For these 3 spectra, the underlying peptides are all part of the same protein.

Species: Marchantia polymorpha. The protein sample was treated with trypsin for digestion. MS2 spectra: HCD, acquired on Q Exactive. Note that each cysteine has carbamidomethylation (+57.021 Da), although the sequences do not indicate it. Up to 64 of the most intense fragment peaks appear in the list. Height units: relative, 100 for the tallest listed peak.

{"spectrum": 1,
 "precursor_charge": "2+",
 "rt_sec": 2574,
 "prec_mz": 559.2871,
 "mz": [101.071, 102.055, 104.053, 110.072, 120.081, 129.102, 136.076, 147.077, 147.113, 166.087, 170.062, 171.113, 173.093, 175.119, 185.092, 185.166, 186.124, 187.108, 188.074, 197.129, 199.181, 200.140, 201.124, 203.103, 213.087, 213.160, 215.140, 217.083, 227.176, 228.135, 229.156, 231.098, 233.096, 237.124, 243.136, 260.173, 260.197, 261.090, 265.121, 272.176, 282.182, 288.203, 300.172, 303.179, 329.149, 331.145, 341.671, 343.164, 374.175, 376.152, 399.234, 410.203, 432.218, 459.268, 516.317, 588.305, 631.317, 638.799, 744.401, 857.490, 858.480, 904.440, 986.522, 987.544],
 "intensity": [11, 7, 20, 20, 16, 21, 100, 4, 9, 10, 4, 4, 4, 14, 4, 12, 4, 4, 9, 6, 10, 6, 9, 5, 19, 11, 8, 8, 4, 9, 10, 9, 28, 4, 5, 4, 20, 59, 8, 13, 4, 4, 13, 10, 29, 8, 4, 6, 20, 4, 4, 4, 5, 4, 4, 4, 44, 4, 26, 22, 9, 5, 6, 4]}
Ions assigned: 101.071 -> immonium Q, 102.055 -> immonium E, 104.053 -> immonium M, 175.119 -> y1, 233.096 -> a2, 261.090 -> b2, 303.179 -> y2, 374.175 -> b3, 432.218 -> y3, 631.317 -> y5, 744.401 -> y6, 857.490 -> y7, 986.522 -> y8
First choice: MELIAQEQR
Probability correct: 0.99
Not ruled out: nothing close

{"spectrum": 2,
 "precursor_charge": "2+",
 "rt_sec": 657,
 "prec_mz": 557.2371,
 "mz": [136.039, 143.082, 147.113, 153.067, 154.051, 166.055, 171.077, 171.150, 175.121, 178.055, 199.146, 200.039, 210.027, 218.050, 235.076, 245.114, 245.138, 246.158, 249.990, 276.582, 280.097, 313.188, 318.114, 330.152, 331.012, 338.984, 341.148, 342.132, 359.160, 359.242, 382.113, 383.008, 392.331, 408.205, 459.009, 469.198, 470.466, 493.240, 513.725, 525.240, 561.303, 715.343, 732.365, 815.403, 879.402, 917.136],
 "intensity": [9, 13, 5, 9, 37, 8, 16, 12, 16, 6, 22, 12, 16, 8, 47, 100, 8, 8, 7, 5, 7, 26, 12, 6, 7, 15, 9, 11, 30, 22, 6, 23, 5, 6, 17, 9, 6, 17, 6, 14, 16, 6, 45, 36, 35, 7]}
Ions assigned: 171.077 -> b2-CH4SO, 175.121 -> y1, 235.076 -> b2, 246.158 -> y2, 318.114 -> b3-CH4SO, 359.242 -> y3, 382.113 -> b3, 513.725 -> y9 2+, 525.240 -> p-CH4SO 2+, 561.303 -> y5, 715.343 -> y7-NH3, 732.365 -> y7, 815.403 -> y8-CH4SO, 879.402 -> y8
First choice: SM[+15.9949]M[+15.9949]GNSDLAR
Probability correct: 0.99
Not ruled out: nothing close

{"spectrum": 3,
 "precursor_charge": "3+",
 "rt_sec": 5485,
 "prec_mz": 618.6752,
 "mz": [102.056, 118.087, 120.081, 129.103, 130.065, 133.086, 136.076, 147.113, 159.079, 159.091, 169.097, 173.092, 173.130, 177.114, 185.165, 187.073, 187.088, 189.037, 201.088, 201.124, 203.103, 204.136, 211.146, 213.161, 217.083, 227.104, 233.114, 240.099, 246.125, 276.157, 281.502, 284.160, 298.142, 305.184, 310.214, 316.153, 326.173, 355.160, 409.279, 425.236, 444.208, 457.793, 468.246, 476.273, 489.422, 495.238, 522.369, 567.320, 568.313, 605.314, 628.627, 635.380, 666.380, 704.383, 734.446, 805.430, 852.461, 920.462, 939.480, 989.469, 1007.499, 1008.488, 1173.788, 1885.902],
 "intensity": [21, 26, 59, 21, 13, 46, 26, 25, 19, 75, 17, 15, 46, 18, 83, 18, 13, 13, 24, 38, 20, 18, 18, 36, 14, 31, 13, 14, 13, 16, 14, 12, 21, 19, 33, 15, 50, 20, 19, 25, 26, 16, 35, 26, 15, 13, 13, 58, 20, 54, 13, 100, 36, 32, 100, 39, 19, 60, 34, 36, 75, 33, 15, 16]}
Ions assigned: 102.056 -> immonium E, 129.103 -> y1-H2O, 147.113 -> y1, 276.157 -> y2, 298.142 -> int LSD-H2O, 310.214 -> int VPL, 316.153 -> int LSD, 326.173 -> b3, 409.279 -> int VPLV, 425.236 -> b4, 476.273 -> y4, 495.238 -> y9-H2O 2+, 605.314 -> y5, 635.380 -> b6, 704.383 -> y6, 734.446 -> b7, 805.430 -> y7, 920.462 -> y8, 989.469 -> y9-H2O, 1007.499 -> y9
First choice: VPEVPLVLSDTVESIEK
Probability correct: 0.99
Not ruled out: nothing close

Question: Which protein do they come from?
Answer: Large ribosomal subunit protein uL4 C-terminal domain-containing protein (AXG93_2779s1090, A0A176W4M1).

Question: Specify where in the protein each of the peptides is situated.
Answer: VPEVPLVLSDTVESIEK (148-164), SMMGNSDLAR (284-293), MELIAQEQR (340-348).

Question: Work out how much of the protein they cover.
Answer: The peptides include 36 of the 404 residues of the protein (9%).